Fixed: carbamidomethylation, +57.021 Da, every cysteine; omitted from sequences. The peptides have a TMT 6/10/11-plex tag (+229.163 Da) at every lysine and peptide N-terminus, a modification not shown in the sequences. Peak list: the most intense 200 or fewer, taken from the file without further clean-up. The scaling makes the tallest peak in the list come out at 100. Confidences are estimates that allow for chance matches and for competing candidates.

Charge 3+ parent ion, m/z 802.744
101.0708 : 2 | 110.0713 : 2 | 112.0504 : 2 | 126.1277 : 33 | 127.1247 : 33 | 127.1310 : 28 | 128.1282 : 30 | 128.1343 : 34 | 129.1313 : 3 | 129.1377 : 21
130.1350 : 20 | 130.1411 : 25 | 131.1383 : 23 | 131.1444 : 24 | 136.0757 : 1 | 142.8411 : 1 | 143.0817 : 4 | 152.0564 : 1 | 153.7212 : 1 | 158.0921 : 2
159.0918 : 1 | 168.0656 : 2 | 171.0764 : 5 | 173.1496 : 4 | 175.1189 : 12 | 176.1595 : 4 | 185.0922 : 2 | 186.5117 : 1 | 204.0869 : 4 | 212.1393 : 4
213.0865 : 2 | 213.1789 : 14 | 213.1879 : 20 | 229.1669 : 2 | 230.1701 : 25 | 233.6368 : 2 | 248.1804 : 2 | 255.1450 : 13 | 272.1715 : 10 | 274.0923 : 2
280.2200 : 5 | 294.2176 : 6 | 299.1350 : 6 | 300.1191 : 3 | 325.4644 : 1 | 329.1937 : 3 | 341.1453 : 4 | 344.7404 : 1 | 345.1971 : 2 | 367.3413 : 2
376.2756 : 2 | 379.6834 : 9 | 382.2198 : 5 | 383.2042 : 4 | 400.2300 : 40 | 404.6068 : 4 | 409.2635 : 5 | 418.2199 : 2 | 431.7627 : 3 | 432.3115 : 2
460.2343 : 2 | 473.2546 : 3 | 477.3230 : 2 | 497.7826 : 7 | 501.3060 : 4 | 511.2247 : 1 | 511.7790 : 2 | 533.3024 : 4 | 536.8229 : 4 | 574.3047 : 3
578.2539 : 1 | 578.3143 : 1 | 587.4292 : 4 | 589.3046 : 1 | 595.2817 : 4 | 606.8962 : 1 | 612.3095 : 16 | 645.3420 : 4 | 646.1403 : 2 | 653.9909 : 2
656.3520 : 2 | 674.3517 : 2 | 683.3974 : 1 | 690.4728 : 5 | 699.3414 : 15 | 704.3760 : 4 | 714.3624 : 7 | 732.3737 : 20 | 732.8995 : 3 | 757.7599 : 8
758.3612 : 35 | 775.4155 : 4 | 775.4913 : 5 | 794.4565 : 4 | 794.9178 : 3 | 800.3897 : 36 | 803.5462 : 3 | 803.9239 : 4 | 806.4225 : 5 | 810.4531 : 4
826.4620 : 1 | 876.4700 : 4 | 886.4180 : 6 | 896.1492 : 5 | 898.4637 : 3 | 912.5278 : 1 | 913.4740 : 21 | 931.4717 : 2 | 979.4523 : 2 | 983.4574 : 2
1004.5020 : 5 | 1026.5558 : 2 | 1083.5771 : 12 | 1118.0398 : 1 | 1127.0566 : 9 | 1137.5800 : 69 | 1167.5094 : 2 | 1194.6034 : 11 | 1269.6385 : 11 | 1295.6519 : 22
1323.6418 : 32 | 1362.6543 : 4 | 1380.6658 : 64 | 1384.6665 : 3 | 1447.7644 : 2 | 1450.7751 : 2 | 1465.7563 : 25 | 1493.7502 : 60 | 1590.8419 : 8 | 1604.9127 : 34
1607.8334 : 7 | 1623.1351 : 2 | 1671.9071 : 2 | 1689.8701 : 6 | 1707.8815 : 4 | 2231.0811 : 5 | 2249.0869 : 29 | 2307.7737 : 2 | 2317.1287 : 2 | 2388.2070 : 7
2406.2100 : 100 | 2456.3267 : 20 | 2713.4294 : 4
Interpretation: KMGSCDGEGLLTSPDQPR
Estimated probability: 99%
Other possibilities: -
Elemental formula: C94[13C]8H170N26[15N]2O34S2
Calculated monoisotopic mass: 2405.2085 Da
Bonds covered: 15 of 17
Order not shown by the fragments: M2-G3, P14-D15
Annotation: 101.07 [imm. Q], 126.13 [reporter], 127.12 [reporter], 127.13 [reporter], 128.13 [reporter], 128.13 [reporter], 129.13 [reporter], 129.14 [reporter], 130.14 [reporter], 130.14 [reporter], 131.14 [reporter], 131.14 [reporter], 158.09 [y1-NH3], 175.12 [y1], 185.09 [int. SP], 213.09 [int. PD], 230.17 [cleaved tag], 255.15 [y2-NH3], 272.17 [y2], 294.22 [b1 2+], 300.12 [int. SPD], 341.15 [int. PDQ], 382.22 [y3-H2O], 383.20 [y3-NH3], 400.23 [y3], 431.76 [b4 2+], 511.78 [b5 2+], 587.43 [b1], 595.28 [y5-NH3], 612.31 [y5], 690.47 [a2], 699.34 [y6], 775.49 [b3], 794.92 [b11-H2O 2+], 800.39 [y7], 913.47 [y8], 1026.56 [y9], 1083.58 [y10], 1137.58 [b6], 1194.60 [b7], 1269.64 [y12], 1295.65 [a8], 1323.64 [b8], 1362.65 [b9-H2O], 1380.67 [b9], 1384.67 [y13], 1465.76 [a10], 1493.75 [b10], 1689.87 [b12-H2O], 1707.88 [b12], 2406.21 [precursor]

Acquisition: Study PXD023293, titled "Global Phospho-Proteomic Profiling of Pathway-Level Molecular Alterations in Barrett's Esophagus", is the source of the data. Taxon: Homo sapiens. The proteins underwent trypsin digestion. Tandem mass spectra were obtained on Q Exactive HF-X. Note that fragments of known charge are reported as if singly charged.